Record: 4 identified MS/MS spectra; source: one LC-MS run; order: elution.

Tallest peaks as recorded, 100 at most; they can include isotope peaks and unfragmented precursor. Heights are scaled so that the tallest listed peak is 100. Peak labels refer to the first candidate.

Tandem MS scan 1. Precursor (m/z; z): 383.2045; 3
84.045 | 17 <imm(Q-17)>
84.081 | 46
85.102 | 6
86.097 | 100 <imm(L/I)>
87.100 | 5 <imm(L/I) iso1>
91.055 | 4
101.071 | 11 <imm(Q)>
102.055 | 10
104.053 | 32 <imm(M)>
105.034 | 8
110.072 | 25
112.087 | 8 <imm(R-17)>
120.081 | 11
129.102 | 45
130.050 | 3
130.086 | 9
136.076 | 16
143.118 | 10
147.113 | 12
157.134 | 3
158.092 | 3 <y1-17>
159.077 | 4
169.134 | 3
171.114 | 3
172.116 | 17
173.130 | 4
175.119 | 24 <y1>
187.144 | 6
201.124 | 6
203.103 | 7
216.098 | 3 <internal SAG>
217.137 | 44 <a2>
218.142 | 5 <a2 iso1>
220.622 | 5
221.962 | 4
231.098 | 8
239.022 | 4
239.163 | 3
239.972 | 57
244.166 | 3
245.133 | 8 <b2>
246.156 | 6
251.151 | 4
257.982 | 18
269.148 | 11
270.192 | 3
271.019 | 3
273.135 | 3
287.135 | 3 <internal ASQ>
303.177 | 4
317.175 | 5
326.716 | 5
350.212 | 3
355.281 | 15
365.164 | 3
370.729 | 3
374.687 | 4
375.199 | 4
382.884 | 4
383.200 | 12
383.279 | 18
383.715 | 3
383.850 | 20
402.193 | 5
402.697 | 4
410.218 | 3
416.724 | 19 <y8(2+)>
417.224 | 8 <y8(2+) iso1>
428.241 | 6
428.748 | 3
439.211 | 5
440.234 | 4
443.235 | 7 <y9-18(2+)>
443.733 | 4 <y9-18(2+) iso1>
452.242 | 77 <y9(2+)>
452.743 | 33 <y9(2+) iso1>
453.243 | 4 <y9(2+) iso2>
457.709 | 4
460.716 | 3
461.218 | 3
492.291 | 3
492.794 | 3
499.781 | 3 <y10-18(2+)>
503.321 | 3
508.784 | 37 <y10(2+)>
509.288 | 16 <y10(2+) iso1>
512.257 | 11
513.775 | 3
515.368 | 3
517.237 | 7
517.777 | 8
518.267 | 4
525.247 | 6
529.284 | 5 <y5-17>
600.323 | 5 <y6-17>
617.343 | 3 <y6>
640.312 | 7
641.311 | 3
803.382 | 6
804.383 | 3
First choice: MLASQASAGRR - 99%
Precursor error: -1.0 ppm; Organism: Homo sapiens

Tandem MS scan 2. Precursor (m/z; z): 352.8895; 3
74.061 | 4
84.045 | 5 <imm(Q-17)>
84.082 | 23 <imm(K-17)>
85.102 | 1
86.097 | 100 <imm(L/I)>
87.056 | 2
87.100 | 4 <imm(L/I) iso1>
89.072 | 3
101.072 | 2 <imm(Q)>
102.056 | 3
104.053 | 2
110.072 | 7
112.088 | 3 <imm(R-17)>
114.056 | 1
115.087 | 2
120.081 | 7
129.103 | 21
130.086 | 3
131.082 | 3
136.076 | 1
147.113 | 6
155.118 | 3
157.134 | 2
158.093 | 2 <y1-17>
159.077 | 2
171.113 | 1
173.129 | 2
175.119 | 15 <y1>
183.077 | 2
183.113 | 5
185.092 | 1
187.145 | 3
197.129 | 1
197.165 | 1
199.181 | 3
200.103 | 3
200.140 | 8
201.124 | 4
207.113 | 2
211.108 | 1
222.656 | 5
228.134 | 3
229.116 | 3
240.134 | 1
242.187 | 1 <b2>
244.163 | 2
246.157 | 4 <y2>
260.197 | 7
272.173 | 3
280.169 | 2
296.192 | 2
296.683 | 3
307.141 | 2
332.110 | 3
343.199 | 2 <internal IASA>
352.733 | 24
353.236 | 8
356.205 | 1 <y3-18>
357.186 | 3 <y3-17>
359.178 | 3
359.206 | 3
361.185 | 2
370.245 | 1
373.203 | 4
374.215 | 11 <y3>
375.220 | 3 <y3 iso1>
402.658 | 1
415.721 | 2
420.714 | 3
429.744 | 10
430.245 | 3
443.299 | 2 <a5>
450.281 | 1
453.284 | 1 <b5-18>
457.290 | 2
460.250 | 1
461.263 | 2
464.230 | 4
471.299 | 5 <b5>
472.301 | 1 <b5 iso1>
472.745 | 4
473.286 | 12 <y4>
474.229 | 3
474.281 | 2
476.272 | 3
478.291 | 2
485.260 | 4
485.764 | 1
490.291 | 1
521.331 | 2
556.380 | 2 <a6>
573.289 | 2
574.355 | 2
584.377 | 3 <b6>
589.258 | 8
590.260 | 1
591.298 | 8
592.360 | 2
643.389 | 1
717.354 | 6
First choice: KIASAIVQAR - 99%
Precursor error: +1.5 ppm; Organism: Homo sapiens

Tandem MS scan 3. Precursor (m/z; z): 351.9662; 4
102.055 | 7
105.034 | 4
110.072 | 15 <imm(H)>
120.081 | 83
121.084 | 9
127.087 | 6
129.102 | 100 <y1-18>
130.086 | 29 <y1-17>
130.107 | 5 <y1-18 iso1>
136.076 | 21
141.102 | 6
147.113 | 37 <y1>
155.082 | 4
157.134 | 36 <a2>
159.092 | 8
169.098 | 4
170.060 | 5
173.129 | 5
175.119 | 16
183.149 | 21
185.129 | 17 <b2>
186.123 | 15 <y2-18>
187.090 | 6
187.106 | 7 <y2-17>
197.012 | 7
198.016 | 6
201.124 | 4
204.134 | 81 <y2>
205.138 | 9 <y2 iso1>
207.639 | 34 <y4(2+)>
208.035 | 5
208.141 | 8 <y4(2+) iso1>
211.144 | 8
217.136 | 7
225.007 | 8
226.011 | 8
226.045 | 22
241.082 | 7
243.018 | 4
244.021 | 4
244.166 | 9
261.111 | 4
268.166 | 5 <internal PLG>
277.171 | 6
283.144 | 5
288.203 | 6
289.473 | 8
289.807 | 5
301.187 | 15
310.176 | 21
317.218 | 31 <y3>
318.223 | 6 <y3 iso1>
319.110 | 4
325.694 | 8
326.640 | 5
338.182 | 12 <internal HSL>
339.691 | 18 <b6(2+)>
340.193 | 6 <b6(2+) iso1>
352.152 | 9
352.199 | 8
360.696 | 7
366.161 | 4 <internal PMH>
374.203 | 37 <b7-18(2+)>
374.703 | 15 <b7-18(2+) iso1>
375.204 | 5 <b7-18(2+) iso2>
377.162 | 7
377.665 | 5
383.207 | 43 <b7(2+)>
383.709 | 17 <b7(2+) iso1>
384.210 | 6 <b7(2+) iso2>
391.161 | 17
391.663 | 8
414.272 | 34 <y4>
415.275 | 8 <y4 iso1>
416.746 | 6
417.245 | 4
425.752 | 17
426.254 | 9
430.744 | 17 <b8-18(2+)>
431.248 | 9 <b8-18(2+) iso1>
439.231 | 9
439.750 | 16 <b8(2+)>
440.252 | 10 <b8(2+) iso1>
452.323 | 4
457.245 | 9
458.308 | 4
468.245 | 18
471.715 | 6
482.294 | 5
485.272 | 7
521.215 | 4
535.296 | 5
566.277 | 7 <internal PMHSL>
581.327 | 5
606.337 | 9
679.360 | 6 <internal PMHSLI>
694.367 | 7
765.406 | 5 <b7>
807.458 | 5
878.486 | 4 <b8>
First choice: ALKPMHSLIPLGK - 99%
Precursor error: +2.4 ppm; Organism: Homo sapiens

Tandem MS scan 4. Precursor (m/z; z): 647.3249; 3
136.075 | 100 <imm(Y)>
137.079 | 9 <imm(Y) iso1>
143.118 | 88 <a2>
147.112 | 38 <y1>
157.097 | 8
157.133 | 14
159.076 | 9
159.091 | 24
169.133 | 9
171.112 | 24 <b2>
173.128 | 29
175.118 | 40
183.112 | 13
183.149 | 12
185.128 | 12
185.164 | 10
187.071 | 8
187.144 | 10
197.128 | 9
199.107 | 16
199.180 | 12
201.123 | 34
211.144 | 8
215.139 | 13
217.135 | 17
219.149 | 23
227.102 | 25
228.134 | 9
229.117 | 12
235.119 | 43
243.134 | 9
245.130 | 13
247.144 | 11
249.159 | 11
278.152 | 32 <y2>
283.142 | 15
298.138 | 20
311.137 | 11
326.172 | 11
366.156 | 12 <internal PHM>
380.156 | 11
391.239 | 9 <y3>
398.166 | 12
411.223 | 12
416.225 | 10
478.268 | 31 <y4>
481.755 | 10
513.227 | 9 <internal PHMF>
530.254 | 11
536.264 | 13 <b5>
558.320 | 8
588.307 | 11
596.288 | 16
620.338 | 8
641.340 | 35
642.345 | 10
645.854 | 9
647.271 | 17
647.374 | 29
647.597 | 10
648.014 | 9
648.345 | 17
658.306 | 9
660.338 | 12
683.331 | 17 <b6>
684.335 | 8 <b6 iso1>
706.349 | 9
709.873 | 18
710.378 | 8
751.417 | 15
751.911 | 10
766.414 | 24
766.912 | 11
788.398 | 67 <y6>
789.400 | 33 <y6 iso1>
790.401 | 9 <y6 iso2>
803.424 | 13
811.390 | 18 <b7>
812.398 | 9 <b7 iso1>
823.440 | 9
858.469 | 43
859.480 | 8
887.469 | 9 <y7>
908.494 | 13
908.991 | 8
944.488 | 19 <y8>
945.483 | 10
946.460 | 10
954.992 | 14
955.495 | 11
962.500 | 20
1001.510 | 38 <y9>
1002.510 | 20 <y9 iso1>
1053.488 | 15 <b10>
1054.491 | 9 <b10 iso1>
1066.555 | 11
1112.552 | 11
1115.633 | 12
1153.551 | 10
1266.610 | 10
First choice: GLPHMFQQGGVFYSIMK - 99%
Precursor error: +2.3 ppm; Organism: Homo sapiens

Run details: Organisms in this study: Homo sapiens and Mus musculus. Proteolytic enzyme: trypsin. Analysis was carried out on Q Exactive.